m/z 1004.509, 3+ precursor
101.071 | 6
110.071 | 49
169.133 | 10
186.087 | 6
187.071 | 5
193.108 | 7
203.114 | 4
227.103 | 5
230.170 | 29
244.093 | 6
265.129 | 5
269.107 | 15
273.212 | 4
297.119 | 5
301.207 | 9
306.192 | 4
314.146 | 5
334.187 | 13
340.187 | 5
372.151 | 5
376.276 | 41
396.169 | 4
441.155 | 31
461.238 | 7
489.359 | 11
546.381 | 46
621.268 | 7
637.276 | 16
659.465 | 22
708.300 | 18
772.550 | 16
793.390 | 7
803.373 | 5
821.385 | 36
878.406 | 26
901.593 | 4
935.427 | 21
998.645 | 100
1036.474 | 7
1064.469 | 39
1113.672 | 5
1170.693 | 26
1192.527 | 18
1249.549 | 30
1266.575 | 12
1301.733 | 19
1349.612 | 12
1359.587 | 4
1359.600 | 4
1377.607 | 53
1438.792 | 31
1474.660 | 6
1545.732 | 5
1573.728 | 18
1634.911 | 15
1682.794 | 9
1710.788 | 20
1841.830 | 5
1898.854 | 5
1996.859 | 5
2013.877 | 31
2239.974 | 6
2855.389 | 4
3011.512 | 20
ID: (tmt)-AC(cam)C(cam)SLGGEQGQPVHMGDPELLGIK(tmt)
P(correct): 99%
Modified residues: a TMT 6/10/11-plex tag on the N-terminus, carbamidomethylation on C2, carbamidomethylation on C3 and a TMT 6/10/11-plex tag on K24
Formula: C122[13C]8H213N33[15N]2O40S3
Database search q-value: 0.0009
Source protein: D-glutamate cyclase, mitochondrial (DGLUCY, Q7Z3D6)
Location: 180-203
Organism: Homo sapiens
Residues whose order the peaks leave open: none
Peak labels: y(7) (998.645) | b(11) (1377.607) | imm H (110.071) | y(3) (546.381) | y(1) (376.276) | b(8) (1064.469) | b(5) (821.385) | b(17) (2013.877) | int. HMGD (441.155) | y(11) (1438.792) | b(10) (1249.549) | intact tag (230.170) | b(6) (878.406) | y(9) (1170.693) | y(4) (659.465) | b(7) (935.427) | prec (3011.512) | b(14) (1710.788) | y(10) (1301.733) | b(4) (708.300) | b(9) (1192.527) | b(13) (1573.728) | y(5) (772.550) | int. PVHMGD (637.276) | y(13) (1634.911) | int. HM (269.107) | int. PVH (334.187) | a(11) (1349.612) | y(2) (489.359) | b(1) (301.207) | a(14) (1682.794) | b(3) (621.268) | a(5) (793.390) | b(2) (461.238) | a(8) (1036.474) | int. GGE (244.093) | b(12) (1474.660) | int. QG (186.087) | imm Q (101.071) | b(19) (2239.974) | int. PEL (340.187) | int. PE (227.103) | b(16) (1898.854) | int. QGQ (314.146) | b(17)-NH3 (1996.859) | y(8) (1113.672) | int. GGEQ (372.151) | a(13) (1545.732) | b(5)-H2O (803.373) | int. GE (187.071) | b(15) (1841.830) | y(6) (901.593) | a(1) (273.212) | b(11)-H2O (1359.600)

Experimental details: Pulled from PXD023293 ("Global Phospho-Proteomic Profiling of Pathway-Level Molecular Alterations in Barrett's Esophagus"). Organism: Homo sapiens. Sample conditions: material: esophageal biopsy; multiplexed: Barrett's esophagus, paired adjacent normal and non-Barrett's control biopsies. For digestion, trypsin was used. Instrument = Q Exactive HF-X. Fragment peaks have been charge-reduced to 1+ wherever their charge could be determined.